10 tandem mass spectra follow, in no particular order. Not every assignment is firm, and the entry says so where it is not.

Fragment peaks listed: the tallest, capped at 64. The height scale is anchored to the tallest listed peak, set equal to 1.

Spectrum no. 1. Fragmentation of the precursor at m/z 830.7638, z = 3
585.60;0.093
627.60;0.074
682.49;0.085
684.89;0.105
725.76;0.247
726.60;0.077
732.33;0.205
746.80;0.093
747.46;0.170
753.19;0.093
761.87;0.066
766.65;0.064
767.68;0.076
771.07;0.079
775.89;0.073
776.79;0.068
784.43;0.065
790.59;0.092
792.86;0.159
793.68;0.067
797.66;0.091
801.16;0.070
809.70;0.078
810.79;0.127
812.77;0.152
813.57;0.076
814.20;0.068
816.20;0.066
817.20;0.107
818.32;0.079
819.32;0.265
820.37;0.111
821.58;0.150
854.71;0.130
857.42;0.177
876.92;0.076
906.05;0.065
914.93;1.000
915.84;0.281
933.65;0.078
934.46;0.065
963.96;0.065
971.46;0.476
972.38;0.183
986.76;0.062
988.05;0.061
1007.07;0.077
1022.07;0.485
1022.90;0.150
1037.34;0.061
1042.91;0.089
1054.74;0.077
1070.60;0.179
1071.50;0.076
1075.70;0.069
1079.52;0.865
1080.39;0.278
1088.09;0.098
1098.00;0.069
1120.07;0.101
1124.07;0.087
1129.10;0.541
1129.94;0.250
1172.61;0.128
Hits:
* FSVDTIDETDSLEALLRPQVNK [0.65]
Observed mass: 2489.270 Da
Peak annotations:
ion	m/z
y12(2+)	684.89
y14(2+)	792.86
y7	854.71
y15(2+)	857.42
y16(2+)	914.93
y17(2+)	971.46
y19(2+)	1079.52

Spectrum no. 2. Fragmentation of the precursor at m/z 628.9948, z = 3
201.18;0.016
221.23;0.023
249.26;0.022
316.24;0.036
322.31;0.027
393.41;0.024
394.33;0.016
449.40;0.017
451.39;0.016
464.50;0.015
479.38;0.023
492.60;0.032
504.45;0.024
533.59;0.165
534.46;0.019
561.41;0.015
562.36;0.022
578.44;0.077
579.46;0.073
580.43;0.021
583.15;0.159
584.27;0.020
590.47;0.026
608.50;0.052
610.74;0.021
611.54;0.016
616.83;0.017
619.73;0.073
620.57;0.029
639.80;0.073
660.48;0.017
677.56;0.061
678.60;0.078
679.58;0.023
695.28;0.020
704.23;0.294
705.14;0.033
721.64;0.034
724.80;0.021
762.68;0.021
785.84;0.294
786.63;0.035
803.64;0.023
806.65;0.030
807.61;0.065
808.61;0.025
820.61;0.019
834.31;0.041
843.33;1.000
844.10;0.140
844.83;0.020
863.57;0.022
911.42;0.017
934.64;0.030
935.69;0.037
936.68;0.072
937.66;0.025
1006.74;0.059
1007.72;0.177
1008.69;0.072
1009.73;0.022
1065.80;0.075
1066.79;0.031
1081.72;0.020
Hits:
* SLDYELVPVNLATGEHK [0.90]
Molecular formula: C84H133N21O28
Calculated mass: 1883.9629 Da
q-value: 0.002
Protein match: glutathione transferase (SELMODRAFT_142654, D8R0M0)
Organism: Selaginella moellendorffii
Observed mass: 1883.963 Da
Order not shown by the fragments: S1-L2, P8-K17
Peak annotations:
ion	m/z
b3	316.24
b4	479.38
y10(2+)	533.59
y11(2+)	583.15
b5-H2O	590.47
b5	608.50
y12(2+)	639.80
y13(2+)	704.23
b6	721.64
y14(2+)	785.84
y15(2+)	843.33
y10	1065.80
y10 isotope	1066.79

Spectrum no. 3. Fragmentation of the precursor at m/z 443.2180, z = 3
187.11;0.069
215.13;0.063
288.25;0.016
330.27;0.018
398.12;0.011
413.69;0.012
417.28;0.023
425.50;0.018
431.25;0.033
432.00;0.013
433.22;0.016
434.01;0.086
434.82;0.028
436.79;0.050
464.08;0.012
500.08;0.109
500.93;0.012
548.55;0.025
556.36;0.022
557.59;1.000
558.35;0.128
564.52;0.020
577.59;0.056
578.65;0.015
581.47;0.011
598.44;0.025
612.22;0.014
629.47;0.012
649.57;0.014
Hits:
* DVDGFHPTNIGR [0.70]
Observed mass: 1326.632 Da
Peak annotations:
ion	m/z
a2	187.11
y9(2+)	500.08
y10(2+)	557.59
b11(2+)	577.59

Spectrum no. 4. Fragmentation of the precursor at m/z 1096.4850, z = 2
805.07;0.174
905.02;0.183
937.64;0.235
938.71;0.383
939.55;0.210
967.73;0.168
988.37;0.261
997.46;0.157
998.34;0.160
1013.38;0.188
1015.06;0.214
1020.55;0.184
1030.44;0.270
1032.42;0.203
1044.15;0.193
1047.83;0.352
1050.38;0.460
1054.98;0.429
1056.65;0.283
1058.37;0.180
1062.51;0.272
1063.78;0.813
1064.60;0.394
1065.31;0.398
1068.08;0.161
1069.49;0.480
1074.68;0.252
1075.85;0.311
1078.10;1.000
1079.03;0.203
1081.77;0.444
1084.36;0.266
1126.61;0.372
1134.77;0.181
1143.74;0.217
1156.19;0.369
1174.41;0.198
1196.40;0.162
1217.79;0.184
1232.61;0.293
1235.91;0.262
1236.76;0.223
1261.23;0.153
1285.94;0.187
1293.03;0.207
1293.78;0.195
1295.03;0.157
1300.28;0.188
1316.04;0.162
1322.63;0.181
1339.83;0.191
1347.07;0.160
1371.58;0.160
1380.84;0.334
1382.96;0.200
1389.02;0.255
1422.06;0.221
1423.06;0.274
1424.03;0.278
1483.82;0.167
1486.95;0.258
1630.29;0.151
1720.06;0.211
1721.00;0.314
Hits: unidentified
Observed mass: 2190.955 Da

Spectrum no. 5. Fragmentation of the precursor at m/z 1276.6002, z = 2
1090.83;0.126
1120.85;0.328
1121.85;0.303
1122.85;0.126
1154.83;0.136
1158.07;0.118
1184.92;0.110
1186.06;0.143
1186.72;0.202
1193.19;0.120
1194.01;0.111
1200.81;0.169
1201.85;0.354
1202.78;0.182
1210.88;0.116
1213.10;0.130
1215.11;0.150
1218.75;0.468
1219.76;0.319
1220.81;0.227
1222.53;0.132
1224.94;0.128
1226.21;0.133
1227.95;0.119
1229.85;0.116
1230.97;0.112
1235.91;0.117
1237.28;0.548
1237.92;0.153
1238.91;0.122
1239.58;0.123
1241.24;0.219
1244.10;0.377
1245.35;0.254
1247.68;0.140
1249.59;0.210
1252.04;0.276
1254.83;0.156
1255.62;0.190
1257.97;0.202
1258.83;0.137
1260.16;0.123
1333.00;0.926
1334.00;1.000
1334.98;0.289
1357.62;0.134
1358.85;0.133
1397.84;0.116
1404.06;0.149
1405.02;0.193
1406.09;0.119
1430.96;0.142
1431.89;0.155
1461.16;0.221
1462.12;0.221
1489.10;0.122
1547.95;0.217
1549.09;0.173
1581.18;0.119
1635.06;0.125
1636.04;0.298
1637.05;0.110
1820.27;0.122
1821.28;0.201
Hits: no confident match
Observed mass: 2551.186 Da

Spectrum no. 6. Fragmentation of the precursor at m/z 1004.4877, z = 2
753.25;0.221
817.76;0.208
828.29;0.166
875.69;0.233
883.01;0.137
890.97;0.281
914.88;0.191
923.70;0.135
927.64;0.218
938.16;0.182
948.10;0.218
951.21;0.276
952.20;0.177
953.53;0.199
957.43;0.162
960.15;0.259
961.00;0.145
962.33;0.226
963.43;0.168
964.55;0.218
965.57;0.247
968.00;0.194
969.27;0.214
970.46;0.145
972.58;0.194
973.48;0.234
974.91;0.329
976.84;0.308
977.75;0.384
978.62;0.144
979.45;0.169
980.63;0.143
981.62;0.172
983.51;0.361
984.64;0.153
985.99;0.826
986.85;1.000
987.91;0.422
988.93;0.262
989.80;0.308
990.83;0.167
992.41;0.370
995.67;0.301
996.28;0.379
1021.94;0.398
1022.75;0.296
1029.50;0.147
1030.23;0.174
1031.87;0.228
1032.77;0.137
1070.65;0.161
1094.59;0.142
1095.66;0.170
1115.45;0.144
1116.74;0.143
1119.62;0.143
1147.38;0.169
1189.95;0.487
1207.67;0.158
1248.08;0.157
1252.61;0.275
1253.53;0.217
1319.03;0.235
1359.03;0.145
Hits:
* QVFEWEGEKLELDETR [0.50]
Observed mass: 2006.961 Da
Peak annotations:
ion	m/z
y12(2+)	753.25
y13(2+)	817.76
y7	875.69
precursor-H2O(2+)	995.67
b9-NH3	1116.74
y10	1189.95
y11	1319.03

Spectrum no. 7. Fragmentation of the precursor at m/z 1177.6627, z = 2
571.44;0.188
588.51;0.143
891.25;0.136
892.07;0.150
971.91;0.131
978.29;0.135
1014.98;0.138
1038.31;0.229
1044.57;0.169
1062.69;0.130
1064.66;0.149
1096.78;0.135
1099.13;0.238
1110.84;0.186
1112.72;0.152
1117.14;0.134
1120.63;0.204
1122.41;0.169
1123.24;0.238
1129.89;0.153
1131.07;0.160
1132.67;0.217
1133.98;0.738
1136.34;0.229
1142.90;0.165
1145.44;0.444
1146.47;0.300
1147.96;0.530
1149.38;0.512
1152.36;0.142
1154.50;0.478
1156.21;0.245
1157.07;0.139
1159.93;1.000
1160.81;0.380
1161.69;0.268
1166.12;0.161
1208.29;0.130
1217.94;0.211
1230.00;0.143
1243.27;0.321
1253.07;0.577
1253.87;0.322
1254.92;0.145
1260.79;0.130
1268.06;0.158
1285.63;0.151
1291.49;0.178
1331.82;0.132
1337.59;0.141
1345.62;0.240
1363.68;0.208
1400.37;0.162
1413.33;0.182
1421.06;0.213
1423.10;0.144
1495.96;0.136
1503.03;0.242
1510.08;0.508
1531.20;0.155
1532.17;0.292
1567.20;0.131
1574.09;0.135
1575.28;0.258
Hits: unknown
Observed mass: 2353.311 Da

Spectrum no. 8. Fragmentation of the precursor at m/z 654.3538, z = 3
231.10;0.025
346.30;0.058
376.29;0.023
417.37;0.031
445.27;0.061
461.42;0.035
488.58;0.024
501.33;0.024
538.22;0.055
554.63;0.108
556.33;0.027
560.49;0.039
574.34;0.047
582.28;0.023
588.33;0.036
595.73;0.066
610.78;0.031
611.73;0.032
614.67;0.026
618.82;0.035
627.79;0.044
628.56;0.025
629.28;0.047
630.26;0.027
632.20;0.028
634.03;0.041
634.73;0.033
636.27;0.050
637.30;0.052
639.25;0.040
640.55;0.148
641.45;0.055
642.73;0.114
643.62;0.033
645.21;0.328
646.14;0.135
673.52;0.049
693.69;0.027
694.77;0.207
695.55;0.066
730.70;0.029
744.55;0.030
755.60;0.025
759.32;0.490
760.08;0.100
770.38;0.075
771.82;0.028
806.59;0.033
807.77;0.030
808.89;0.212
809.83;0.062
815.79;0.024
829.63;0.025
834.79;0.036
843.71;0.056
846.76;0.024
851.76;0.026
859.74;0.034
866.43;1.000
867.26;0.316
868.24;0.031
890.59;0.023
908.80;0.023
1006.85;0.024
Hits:
* TEDVEVVDVSIRPFTVR [0.90]
Molecular formula: C86H141N23O29
Calculated mass: 1960.0266 Da
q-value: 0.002
Observed mass: 1960.040 Da
Order not shown by the fragments: T1-E2, V7-V9, S10-R17
Peak annotations:
ion	m/z
b2	231.10
b3	346.30
b4	445.27
y8(2+)	488.58
b5-H2O	556.33
b5	574.34
y11(2+)	645.21
b6	673.52
y12(2+)	694.77
y13(2+)	759.32
y14(2+)	808.89
y15(2+)	866.43

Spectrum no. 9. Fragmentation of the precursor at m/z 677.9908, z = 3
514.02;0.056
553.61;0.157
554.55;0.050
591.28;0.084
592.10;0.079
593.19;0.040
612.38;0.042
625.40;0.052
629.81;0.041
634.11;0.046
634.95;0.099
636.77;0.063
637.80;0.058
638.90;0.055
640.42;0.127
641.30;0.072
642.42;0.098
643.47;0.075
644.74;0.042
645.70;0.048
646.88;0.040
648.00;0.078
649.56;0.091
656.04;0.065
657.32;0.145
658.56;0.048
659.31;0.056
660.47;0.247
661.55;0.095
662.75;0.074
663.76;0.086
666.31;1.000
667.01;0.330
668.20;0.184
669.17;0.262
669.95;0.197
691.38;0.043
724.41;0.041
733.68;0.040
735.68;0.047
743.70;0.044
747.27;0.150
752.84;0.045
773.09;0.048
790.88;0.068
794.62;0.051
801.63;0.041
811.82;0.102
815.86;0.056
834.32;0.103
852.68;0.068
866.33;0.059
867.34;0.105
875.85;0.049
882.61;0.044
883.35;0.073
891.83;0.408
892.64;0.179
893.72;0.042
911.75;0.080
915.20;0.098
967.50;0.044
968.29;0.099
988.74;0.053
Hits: unknown
Observed mass: 2030.951 Da

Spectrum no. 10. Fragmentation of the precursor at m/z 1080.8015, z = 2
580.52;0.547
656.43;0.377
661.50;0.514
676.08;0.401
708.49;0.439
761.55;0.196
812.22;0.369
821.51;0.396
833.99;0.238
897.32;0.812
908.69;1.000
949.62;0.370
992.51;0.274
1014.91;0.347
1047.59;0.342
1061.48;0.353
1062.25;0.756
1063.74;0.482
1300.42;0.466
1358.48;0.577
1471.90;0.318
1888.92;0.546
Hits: unknown
Observed mass: 2159.588 Da

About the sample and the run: Sample from Selaginella moellendorffii. enzyme=trypsin. Instrument = Orbitrap Fusion Lumos. Fragments were measured at unit resolution, so match them within 0.5 m/z.